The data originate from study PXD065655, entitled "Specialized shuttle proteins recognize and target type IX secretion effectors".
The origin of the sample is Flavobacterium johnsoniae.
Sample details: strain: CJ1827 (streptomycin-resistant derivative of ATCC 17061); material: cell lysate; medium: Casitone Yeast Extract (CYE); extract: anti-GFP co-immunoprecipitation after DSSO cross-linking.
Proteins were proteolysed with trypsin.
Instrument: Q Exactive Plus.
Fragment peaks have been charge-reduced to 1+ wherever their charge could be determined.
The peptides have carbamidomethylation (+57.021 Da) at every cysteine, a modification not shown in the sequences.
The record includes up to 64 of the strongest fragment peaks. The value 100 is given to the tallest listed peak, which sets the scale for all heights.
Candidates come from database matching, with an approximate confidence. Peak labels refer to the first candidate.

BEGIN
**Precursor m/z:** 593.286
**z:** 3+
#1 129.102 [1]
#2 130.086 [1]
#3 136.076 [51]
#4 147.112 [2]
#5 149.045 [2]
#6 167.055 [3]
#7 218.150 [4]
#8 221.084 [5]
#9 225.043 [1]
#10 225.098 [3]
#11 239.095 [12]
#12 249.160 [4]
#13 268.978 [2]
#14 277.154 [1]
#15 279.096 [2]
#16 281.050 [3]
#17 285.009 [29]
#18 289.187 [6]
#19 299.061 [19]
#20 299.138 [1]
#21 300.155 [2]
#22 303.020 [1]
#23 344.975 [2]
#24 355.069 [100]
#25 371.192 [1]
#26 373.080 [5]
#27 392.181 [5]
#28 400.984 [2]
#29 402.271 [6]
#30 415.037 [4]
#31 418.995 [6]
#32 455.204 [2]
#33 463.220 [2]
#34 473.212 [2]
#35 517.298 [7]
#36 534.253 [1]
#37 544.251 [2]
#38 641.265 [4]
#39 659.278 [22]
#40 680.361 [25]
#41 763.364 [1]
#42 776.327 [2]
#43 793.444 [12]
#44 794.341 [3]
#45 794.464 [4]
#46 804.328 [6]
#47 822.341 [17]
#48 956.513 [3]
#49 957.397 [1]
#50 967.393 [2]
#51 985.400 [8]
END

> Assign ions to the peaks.
| m/z | ion |
|---|---|
| 147.112 | y1 +K |
| 218.150 | y2 +A |
| 289.187 | y3 +A |
| 402.271 | y4 +I |
| 517.298 | y5 +D |
| 680.361 | y6 +Y |
| 793.444 | y7 +L |
| 956.513 | y8 +Y |
| 225.098 | b2 +HS |
| 473.212 | b4 +FT |
| 544.251 | b5 +A |
| 659.278 | b6 +D |
| 822.341 | b7 +Y |
| 985.400 | b8 +Y |
| 129.102 | y1-H2O |
| 130.086 | y1-NH3 |
| 455.204 | b4-H2O |
| 641.265 | b6-H2O |
| 804.328 | b7-H2O |
| 967.393 | b8-H2O |
| 794.341 | a7 |
| 249.160 | internal YL-CO |
| 277.154 | internal YL |
| 279.096 | internal DY |
| 300.155 | internal DIA |
| 371.192 | internal DIAA |
| 392.181 | internal LYD |
| 463.220 | internal YDIA |
| 136.076 | immonium Y |

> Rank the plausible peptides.
HSFTADYYLYDIAAK (confident)

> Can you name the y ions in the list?
y1, y2, y3, y4, y5, y6, y7 and y8.

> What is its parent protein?
Dipeptidyl-peptidase-4 (SAMN05444388_101522, A0A1M5GQZ5), residues 115 to 129.